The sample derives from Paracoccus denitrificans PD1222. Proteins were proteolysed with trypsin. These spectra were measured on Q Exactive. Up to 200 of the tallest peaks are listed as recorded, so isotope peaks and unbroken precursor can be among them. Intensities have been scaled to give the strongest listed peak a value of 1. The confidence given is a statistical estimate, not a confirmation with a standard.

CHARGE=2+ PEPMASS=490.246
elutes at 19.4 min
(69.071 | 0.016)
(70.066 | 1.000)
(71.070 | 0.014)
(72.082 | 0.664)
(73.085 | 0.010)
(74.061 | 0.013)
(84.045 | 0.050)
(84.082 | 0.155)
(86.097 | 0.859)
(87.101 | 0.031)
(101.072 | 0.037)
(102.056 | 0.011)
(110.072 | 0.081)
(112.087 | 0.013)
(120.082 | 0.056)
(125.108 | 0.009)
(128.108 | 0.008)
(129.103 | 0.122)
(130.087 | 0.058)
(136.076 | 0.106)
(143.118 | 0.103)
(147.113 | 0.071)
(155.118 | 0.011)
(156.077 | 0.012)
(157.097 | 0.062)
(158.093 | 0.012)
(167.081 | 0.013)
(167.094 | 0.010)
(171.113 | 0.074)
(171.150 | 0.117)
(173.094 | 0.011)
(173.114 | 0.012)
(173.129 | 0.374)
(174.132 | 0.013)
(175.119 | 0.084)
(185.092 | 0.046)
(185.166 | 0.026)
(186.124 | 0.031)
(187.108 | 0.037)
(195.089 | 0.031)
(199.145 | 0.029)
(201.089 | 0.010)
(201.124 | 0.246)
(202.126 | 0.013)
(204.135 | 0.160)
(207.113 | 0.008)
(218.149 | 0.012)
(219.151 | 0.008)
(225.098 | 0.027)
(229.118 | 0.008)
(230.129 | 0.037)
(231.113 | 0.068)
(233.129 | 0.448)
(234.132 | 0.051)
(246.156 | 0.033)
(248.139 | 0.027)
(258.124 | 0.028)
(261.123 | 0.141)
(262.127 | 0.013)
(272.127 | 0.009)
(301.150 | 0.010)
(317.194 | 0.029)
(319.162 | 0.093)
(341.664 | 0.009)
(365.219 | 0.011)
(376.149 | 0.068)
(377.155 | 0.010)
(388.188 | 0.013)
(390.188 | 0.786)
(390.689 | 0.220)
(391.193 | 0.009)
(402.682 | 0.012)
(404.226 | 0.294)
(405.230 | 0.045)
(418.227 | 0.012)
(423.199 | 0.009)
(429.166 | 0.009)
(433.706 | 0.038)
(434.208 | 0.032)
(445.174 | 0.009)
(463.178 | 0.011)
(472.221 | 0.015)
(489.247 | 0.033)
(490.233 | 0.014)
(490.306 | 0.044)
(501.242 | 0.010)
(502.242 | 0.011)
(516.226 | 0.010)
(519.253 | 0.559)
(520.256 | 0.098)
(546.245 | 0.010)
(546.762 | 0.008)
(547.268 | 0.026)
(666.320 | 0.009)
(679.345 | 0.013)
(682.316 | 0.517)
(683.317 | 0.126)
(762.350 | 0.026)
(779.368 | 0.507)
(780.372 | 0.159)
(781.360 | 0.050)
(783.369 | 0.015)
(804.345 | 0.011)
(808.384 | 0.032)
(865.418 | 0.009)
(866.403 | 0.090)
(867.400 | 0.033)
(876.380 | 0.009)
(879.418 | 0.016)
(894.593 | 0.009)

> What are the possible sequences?
ISPYDSAAR - confident, 99%

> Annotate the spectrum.
70.066 = Imm-P, 86.097 = Imm-L/I, 390.188 = y7^2, 519.253 = y5, 682.316 = y6, 779.368 = y7, 233.129 = internal PY-CO, 173.129 = a2, 404.226 = y4, 201.124 = b2, 390.689 = y7^2+i, 780.372 = y7+i, 261.123 = internal PY, 683.317 = y6+i, 136.076 = Imm-Y, 520.256 = y5+i, 866.403 = y8, 175.119 = y1, 376.149 = internal PYD, 157.097 = internal SP-CO, 234.132 = internal PY-CO+i, 185.092 = internal SP, 405.230 = y4+i, 433.706 = y8^2, 867.400 = y8+i, 246.156 = y2, 434.208 = y8^2+i, 87.101 = Imm-L/I+i, 317.194 = y3, 762.350 = y7-NH3, 71.070 = Imm-P+i, 167.081 = internal SP-H2O, 174.132 = a2+i, 262.127 = internal PY+i, 202.126 = b2+i, 112.087 = Imm-R-NH3, 158.093 = y1-NH3, 377.155 = internal PYD+i, 501.242 = y5-H2O, 341.664 = y6^2, 391.193 = y7^2+2i
Likely interfering peptide: VAENEAFAK (2+, m/z 489.75): 147.113 = y1, 171.113 = b2, 218.149 = y2, 365.219 = y3, 679.345 = y6, 808.384 = y7, 879.418 = y8